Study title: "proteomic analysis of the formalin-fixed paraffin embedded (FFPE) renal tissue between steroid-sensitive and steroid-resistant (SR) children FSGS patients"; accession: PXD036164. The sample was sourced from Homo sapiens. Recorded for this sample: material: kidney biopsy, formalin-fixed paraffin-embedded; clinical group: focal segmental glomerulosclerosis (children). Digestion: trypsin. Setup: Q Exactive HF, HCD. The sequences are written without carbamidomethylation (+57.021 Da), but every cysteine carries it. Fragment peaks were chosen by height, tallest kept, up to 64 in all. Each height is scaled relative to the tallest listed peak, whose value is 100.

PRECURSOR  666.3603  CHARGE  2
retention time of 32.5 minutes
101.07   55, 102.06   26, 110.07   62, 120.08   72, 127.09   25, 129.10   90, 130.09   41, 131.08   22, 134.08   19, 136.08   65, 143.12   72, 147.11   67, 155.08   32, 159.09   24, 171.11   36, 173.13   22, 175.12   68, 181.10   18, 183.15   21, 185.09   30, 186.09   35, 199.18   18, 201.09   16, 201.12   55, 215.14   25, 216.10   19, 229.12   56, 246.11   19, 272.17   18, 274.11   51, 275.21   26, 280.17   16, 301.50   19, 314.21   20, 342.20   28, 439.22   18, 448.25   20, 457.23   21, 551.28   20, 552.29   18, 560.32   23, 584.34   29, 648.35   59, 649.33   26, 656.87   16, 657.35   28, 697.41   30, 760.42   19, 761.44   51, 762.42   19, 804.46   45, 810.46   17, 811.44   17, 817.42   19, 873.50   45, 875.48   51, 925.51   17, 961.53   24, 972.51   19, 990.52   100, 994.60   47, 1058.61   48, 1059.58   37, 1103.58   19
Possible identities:
- [+27.9949]-SLLDASEEAIKK, 0.55
- S[+27.9949]LLDASEEAIKK, 0.15
- anything else, 0.30
Localization is not certain.
Precursor neutral mass: 1330.706 Da
Matched peaks under the best match:
m/z 102.06: imm. E
m/z 129.10: y1-H2O
m/z 130.09: y1-NH3
m/z 147.11: y1
m/z 201.12: a2
m/z 229.12: b2
m/z 274.11: int. DAS
m/z 275.21: y2
m/z 314.21: a3
m/z 342.20: b3
m/z 439.22: b4-H2O
m/z 457.23: b4
m/z 552.29: y10²⁺
m/z 657.35: precursor-H2O²⁺
m/z 804.46: y7
m/z 875.48: y8
m/z 972.51: y9-H2O
m/z 990.52: y9
m/z 1103.58: y10